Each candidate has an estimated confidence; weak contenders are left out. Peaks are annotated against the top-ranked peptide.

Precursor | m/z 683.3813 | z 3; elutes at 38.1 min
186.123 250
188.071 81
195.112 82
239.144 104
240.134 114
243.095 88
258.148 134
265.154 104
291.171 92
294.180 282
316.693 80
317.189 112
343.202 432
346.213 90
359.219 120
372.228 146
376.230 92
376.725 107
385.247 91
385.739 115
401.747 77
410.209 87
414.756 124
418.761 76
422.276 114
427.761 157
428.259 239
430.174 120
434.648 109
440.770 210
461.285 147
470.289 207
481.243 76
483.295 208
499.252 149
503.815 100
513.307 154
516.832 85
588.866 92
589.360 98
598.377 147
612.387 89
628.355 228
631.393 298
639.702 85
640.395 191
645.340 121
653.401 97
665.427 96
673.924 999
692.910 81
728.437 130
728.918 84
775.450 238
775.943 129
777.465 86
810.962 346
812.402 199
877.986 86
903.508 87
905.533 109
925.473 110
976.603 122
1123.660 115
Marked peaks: y2 = 294.180 | y3 = 422.276 | y6 = 777.465 | y8 = 976.603 | y9 = 1123.660 | y15^2 = 775.450 | y16^2 = 810.962 | y18^2 = 903.508 | b2 = 243.095 | b5 = 499.252 | b10 = 812.402 | b11 = 925.473 | b18^2 = 877.986 | y5-NH3^2 = 316.693 | b4-H2O = 410.209 | b5-H2O = 481.243
Candidates, best first:
* [+42.0106]-AEGKAGGAAGLFAKQVQKKF - strong, 90%
PTMs: acetylation on the N-terminus | Monoisotopic mass: 2047.1215 Da | Matched intensity: 24% | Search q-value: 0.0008 | From protein: Bridging integrator 2 (BIN2, Q9UBW5) | Residues: 2-21

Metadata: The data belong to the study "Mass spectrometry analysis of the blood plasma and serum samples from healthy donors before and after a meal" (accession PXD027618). Taxon: Homo sapiens. Healthy donors gave serum before a meal and 3, 5, 7 and 9 h after a meal to follow how microbiota-derived (non-human) peptides in the bloodstream change over time after food intake. Serum peptidomes were searched against a combined human and human-microbiota protein database. Experimental condition: material: blood serum; clinical group: healthy; extract: endogenous peptides (below 10 kDa ultrafiltrate, C18 desalted). Prep note: protease digestion skipped. Tandem mass spectra were obtained on Q Exactive HF.